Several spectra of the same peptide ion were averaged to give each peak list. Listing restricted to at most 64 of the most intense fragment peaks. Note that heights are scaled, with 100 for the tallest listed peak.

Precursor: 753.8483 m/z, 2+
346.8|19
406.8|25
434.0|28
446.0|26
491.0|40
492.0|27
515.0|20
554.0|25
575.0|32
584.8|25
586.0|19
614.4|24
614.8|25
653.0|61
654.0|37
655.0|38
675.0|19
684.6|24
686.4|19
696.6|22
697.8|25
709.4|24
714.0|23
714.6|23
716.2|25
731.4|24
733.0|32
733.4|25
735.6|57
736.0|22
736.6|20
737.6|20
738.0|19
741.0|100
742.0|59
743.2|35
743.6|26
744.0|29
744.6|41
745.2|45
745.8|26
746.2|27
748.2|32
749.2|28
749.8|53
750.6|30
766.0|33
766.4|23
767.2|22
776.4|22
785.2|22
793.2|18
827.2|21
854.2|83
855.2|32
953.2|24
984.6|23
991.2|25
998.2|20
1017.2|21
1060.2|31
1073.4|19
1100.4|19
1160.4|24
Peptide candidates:
1. DYGAM(+15.99)VISYGSTAR [99%]
Modifications: oxidation on M5
Bonds covered: 8 of 13
Order not fixed by the main ion series: D1-Y2, G3-A4, S8-Y9, T12-R14
Peak labels:
434.0	y4
491.0	y5
741.0	y7
854.2	y8
953.2	y9
1100.4	y10
614.8	y12++
406.8	b4
554.0	b5
653.0	b6
766.0	b7
1160.4	b11
998.2	b9-H2O
744.6	prec-H2O++
742.0	y7 13C
855.2	y8 13C

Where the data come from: Derived from Danio rerio. How were the ions fragmented? By CID. Fragments were measured at unit resolution, so match them within 0.5 m/z.